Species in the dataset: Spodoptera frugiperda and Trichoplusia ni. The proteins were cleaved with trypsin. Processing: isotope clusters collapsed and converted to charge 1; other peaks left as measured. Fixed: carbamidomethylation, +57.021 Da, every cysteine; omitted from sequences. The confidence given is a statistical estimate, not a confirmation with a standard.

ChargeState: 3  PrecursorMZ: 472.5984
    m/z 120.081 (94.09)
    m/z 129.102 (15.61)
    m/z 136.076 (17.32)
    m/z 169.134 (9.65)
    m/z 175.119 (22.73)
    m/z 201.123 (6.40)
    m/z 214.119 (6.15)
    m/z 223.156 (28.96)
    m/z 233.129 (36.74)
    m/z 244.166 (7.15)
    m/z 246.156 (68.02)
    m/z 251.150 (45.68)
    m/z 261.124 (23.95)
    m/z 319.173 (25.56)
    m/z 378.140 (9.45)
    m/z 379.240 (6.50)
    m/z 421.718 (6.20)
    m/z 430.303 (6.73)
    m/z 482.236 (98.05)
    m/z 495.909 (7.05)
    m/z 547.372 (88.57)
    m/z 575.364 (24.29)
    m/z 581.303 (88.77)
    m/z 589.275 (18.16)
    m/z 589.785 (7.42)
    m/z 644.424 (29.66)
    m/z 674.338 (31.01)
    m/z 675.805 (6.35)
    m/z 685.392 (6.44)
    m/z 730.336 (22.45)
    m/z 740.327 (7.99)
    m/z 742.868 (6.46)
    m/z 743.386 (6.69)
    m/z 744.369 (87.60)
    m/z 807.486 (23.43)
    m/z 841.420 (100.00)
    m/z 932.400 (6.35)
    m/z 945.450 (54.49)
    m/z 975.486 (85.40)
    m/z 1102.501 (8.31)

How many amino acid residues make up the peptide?
12 residues in total.

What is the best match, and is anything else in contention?
HIKPVPYVYGSR
Estimated confidence: 99%

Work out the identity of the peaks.
136.08 is Imm-Y | 175.12 is y1 | 223.16 is a2 | 233.13 is int. PY-CO | 251.15 is b2 | 261.12 is int. PY | 319.17 is y3 | 379.24 is b3 | 482.24 is y4 | 547.37 is a5 | 575.36 is b5 | 581.30 is y5 | 744.37 is y6 | 841.42 is y7

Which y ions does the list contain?
y1, y3, y4, y5, y6 and y7.

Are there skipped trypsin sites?
None.

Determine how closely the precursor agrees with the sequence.
The error is +0.9 ppm, given a calculated m/z of 472.5980.